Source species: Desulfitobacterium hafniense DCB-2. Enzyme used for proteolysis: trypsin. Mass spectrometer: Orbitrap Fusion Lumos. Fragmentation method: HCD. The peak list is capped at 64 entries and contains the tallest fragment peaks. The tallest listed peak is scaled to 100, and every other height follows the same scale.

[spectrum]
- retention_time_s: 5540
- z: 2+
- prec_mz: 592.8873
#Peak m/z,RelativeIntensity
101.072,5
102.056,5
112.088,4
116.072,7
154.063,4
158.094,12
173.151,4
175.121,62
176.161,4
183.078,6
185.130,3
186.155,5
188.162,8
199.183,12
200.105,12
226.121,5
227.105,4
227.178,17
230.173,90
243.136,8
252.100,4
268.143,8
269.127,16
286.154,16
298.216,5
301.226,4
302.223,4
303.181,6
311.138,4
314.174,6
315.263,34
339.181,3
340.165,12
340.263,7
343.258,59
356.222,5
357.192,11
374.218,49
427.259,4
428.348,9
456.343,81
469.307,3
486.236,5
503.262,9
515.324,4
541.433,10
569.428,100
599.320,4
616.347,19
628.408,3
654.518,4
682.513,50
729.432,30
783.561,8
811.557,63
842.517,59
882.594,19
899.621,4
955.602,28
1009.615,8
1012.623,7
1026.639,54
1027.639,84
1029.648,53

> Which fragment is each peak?
y1 175.121, y2 303.181, y3 374.218, y4 503.262, y5 616.347, y6 729.432, y7 842.517, b1 343.258, b2 456.343, b3 569.428, b4 682.513, b5 811.557, b6 882.594, y1-17 158.094, y2-17 286.154, y3-17 357.192, y4-17 486.236, y5-17 599.320, a1 315.263, a2 428.348, a3 541.433, a4 654.518, a5 783.561, int LI-28 199.183, int AQ 200.105, int LI 227.178, int IE 243.136, int IEA 314.174, int LII 340.263, int IIE 356.222, int IIEA 427.259, int LIIE 469.307, imm. Q 101.072, imm. E 102.056, imm. R-17 112.088, intact tag 230.173

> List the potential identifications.
(tmt)-LLIIEAQR
Confidence: high

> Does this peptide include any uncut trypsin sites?
Missed sites: 0.

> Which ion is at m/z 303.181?
m/z 303.181: y2, the last 2 residues (QR), charge 1+.